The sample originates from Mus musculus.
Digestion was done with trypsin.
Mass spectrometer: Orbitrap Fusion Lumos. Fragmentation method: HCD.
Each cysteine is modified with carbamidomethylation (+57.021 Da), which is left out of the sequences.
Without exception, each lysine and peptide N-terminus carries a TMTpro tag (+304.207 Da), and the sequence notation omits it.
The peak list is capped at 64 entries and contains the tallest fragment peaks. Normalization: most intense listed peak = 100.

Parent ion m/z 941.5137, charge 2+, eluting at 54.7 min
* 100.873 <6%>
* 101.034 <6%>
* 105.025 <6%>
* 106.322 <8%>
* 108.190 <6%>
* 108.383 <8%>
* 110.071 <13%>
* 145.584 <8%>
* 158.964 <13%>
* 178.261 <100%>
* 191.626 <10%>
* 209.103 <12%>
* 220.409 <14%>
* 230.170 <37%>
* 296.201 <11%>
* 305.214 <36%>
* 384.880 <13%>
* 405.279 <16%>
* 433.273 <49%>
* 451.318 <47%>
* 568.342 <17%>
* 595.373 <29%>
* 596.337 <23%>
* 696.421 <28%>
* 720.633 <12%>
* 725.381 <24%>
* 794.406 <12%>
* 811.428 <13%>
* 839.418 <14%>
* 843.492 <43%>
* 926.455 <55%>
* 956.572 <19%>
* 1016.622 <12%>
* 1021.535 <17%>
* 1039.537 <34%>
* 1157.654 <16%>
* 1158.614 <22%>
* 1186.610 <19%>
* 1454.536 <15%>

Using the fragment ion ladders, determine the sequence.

For precursor m/z 941.5137 and charge 2+: neutral mass 1881.013 Da.

Starting from water plus a proton (19.018), the y series reads from the C-terminus:
y1 451.318: +432.300 = K(+304.21)
y3 595.373: +144.055 = possibly G + S
y4 696.421: +101.048 = T
y5 843.492: +147.071 = F
y6 956.572: +113.080 = L/I
y8 1157.654: +201.082 = possibly N + S
Difference between MH+ and the last y ion: 724.37 = an open gap

b fragments, read from the N-terminus, starting with one proton (1.007):
b1 433.273: +432.266 = Q with the terminal +304.21
b2 596.337: +163.064 = Y
b3 725.381: +129.044 = E
b4 839.418: +114.037 = N
b5 926.455: +87.037 = S
b6 1039.537: +113.082 = L/I
b7 1186.610: +147.073 = F

These steps get as far as QYENSLFT{144.055}K, leaving the gaps open. Any L could be I.

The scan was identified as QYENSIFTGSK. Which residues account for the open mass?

- GS: calculated 144.053, observed 144.055
Calculated mass 1881.013 Da; observed 1881.013 Da.

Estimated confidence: 99%
Peak assignments:
* 305.214 = tag ion
* 405.279 = a1
* 433.273 = b1
* 451.318 = y1
* 568.342 = a2
* 595.373 = y3
* 596.337 = b2
* 696.421 = y4
* 725.381 = b3
* 811.428 = a4
* 839.418 = b4
* 843.492 = y5
* 926.455 = b5
* 956.572 = y6
* 1021.535 = b6-H2O
* 1039.537 = b6
* 1157.654 = y8
* 1158.614 = a7
* 1186.610 = b7